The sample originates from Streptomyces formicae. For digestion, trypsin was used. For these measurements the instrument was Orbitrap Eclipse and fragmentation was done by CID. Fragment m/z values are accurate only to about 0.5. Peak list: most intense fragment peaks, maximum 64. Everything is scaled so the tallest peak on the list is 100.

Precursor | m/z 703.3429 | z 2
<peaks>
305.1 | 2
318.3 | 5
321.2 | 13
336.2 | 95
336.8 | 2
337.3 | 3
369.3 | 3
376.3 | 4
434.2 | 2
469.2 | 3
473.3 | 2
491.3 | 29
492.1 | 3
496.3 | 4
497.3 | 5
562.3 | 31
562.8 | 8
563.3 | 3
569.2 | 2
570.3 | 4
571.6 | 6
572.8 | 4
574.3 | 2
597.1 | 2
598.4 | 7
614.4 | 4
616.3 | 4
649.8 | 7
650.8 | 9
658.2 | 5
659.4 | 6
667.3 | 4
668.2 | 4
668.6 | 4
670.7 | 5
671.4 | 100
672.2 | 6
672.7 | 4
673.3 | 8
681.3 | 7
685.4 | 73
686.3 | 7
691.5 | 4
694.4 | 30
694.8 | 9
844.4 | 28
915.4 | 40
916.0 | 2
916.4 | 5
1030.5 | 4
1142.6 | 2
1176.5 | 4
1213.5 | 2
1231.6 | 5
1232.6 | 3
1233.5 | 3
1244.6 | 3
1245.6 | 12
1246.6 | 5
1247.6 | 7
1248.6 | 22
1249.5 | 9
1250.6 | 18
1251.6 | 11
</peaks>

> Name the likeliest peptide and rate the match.
[TMTpro]-ADHTDNWSR
Estimated probability: 0.99
Other contenders: none close

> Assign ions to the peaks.
m/z 915.4: y7
m/z 562.3: y4
m/z 694.4: precursor-18^2+
m/z 491.3: b2
m/z 844.4: b5
m/z 659.4: y5-18
m/z 1231.6: b8
m/z 1030.5: y8
m/z 376.3: b1
m/z 1232.6: b8 isotope
m/z 492.1: b2 isotope
m/z 473.3: b2-18
m/z 1213.5: b8-18

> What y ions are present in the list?
y4, y7 and y8.

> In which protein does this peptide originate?
Amidohydrolase 3 domain-containing protein (KY5_7650, A0A291QM86), residues 403 to 411.